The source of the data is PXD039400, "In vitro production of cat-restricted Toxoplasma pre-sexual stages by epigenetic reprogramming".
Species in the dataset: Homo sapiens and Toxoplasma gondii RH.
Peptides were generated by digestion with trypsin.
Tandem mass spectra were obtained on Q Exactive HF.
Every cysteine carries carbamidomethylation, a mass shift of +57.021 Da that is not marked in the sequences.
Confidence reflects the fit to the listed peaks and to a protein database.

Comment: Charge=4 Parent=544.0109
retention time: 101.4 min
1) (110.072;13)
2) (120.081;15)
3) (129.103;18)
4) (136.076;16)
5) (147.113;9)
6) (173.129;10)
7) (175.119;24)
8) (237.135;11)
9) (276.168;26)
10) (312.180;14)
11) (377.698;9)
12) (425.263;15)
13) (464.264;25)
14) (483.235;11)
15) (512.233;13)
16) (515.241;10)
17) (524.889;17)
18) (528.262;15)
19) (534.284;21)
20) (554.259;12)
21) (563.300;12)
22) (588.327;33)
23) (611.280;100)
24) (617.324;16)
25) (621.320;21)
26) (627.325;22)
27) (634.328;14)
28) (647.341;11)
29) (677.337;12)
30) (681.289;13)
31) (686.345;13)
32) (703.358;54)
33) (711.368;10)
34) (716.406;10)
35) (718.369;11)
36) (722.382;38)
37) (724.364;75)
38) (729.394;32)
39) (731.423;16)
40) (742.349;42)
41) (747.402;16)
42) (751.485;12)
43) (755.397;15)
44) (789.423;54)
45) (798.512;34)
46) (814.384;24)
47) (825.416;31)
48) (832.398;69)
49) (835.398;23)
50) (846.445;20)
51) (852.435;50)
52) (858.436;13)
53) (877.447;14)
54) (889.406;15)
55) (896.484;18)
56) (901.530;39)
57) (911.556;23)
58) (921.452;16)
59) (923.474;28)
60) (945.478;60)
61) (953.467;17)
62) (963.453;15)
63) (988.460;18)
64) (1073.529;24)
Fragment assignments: 175.119 -> y1 +R, 312.180 -> y2 +H, 425.263 -> y3 +I, 588.327 -> y4 +Y, 703.358 -> y5 +D, 832.398 -> y6 +E, 945.478 -> y7 +I, 1073.529 -> y8 +Q, 237.135 -> b2 +HV, 464.264 -> b4 +IN, 627.325 -> b5 +Y, 742.349 -> b6 +D, 814.384 -> y6-H2O, 528.262 -> y8-H2O++, 110.072 -> imm H, 136.076 -> imm Y
Plausible peptides:
1. HVINYDM(+15.99)PNQIEDYIHR, 99%
PTMs: oxidation on M7
Molecular formula: C95H141N27O30S
Explained intensity: 30%
Bonds covered: 12 of 16
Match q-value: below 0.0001
Protein's organism: Toxoplasma gondii
Order taken from the database: H1-V2, I3-N4, M7-N9